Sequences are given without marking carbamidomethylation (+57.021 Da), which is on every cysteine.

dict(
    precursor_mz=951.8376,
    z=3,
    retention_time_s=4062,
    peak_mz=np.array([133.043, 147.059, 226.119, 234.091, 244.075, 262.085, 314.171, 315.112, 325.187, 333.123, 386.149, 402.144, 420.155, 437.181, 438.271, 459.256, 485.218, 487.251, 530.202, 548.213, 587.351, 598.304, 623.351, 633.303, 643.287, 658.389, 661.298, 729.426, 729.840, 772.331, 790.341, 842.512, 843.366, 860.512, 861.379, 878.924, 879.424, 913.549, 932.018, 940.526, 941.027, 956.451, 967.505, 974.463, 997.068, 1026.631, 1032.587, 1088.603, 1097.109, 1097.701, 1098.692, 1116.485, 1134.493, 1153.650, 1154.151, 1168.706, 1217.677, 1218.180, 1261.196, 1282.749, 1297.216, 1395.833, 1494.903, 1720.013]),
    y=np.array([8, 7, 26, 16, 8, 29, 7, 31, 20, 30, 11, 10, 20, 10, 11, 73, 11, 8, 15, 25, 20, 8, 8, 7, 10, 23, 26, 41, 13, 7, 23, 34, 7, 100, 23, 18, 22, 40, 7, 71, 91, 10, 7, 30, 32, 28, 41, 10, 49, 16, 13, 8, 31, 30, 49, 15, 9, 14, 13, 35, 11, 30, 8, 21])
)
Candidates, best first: {"[+43.0058]-MSASQLEALCPQVINAALALAAKPQSK": "99%"}
Modifications: carbamylation on the N-terminus
Elemental formula: C122H209N35O39S2
Share of listed intensity explained: 92%
Bonds covered: 20 of 26
Source protein: Catenin alpha-1 (CTNNA1, P35221)
Residues: 452-478
Assigned peaks:
| m/z | ion |
|---|---|
| 459.256 | y4 |
| 587.351 | y5 |
| 658.389 | y6 |
| 729.426 | y7 |
| 842.512 | y8 |
| 913.549 | y9 |
| 1026.631 | y10 |
| 1168.706 | y12 |
| 1282.749 | y13 |
| 1395.833 | y14 |
| 1494.903 | y15 |
| 1720.013 | y17 |
| 860.512 | y17^2+ |
| 940.526 | y18^2+ |
| 997.068 | y19^2+ |
| 1032.587 | y20^2+ |
| 1097.109 | y21^2+ |
| 1153.650 | y22^2+ |
| 1217.677 | y23^2+ |
| 1261.196 | y24^2+ |
| 262.085 | b2 |
| 333.123 | b3 |
| 420.155 | b4 |
| 548.213 | b5 |
| 661.298 | b6 |
| 790.341 | b7 |
| 861.379 | b8 |
| 974.463 | b9 |
| 1134.493 | b10 |
| 932.018 | y18-NH3^2+ |
| 1088.603 | y21-NH3^2+ |
| 244.075 | b2-H2O |
| 315.112 | b3-H2O |
| 402.144 | b4-H2O |
| 530.202 | b5-H2O |
| 643.287 | b6-H2O |
| 772.331 | b7-H2O |
| 843.366 | b8-H2O |
| 956.451 | b9-H2O |
| 1116.485 | b10-H2O |
| 147.059 | a1 |
| 234.091 | a2 |
| 633.303 | a6 |
| 226.119 | internal-PQ |
| 314.171 | internal-LEA |
| 325.187 | internal-PQV |
| 386.149 | internal-CPQ |
| 438.271 | internal-PQVI |
| 485.218 | internal-CPQV |
| 623.351 | internal-PQVINA |
| 133.043 | imm(C(cam)) |
| 941.027 | y18^2+ isotope |
| 1154.151 | y22^2+ isotope |
| 1218.180 | y23^2+ isotope |

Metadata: Taxonomy: Homo sapiens. Sample conditions: clinical group: histologically normal; time: fetal; material: testis; extract: SDS-PAGE gel protein fractionation; method: gel fractionation, LTQ Orbitrap Velos; fraction: 05. Enzyme: trypsin. Peptides were fragmented with HCD.